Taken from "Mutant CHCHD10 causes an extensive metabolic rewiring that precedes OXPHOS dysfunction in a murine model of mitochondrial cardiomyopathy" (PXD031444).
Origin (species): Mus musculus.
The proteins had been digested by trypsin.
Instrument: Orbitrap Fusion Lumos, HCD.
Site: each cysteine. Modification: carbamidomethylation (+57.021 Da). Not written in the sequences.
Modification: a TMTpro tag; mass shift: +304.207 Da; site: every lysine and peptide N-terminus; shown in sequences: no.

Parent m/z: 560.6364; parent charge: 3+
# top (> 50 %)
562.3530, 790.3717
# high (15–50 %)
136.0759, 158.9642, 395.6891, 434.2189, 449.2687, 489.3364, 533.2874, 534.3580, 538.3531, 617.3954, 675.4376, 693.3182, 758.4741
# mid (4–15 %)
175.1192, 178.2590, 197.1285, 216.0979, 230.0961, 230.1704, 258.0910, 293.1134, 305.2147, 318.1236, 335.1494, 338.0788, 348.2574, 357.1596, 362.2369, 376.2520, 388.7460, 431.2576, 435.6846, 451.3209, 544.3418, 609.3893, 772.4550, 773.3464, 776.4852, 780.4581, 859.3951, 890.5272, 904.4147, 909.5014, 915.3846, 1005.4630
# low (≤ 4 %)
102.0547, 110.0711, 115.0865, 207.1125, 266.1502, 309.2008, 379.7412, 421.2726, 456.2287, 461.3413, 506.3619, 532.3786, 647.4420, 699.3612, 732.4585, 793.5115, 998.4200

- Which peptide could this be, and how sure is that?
  GSIITNPCVVCR
Probability: 0.99
Runners-up: none

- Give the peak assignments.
  * 562.3530 = b3
* 790.3717 = y6
* 449.2687 = b2
* 395.6891 = y6^2
* 675.4376 = b4
* 693.3182 = y5
* 533.2874 = y4
* 534.3580 = a3
* 758.4741 = b5-H2O
* 434.2189 = y3
* 904.4147 = y7
* 1005.4630 = y8
* 258.0910 = int. PC
* 175.1192 = y1
* 776.4852 = b5
* 357.1596 = int. PCV
* 890.5272 = b6
* 544.3418 = b3-H2O
* 230.0961 = int. PC-CO
* 335.1494 = y2
* 305.2147 = whole tag
* 773.3464 = y6-NH3
* 216.0979 = int. TN
* 362.2369 = b1
* 431.2576 = b2-H2O
* 318.1236 = y2-NH3
* 456.2287 = int. PCVV
* 647.4420 = a4
* 421.2726 = a2

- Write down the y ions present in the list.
  y1, y2, y3, y4, y5, y6, y7 and y8.

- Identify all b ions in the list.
  b1, b2, b3, b4, b5 and b6.